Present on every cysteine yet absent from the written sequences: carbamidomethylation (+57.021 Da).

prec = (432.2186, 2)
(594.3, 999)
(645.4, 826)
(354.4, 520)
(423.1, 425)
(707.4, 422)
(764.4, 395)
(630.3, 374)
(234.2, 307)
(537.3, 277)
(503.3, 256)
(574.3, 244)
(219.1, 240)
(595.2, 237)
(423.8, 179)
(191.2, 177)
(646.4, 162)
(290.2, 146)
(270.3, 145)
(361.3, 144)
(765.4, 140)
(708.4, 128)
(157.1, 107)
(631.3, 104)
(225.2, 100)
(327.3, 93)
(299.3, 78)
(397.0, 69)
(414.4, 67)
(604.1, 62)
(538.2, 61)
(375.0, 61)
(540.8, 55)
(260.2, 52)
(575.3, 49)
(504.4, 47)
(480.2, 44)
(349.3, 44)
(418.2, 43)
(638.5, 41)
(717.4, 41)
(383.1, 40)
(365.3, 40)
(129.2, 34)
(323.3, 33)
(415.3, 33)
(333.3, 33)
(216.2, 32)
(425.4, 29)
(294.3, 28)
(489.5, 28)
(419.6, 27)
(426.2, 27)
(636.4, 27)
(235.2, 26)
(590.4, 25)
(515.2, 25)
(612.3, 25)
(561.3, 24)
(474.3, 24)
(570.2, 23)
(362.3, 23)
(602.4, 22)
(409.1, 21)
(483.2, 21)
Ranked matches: {"VGLGGMDSK": 0.99}
Modifications: none | Matched intensity: 57% | Backbone bonds with an ion: 8 of 8 | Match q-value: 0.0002 | Precursor neutral mass: 862.423 Da | Order not shown by the fragments: none
Peak assignments:
ion	m/z
y6	594.3
y7^2	354.4
p-H2O^2	423.1
y7	707.4
y8	764.4
b7	630.3
y2	234.2
y5	537.3
y6+i	595.2
b3	270.3
y8+i	765.4
y7+i	708.4
b2	157.1
b7+i	631.3
b4	327.3
y5+i	538.2
y4	480.2
y3	349.3
b8	717.4
y2-H2O	216.2
b6	515.2
b7-H2O	612.3

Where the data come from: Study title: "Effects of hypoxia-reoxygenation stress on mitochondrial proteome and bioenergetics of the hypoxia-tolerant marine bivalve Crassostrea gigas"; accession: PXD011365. The sample was taken from Magallana gigas. Sample conditions: material: gill mitochondria; extract: phosphoprotein-enriched mitochondrial proteins. Peptides were produced with trypsin as the protease. Fragment tolerance: 0.5 m/z.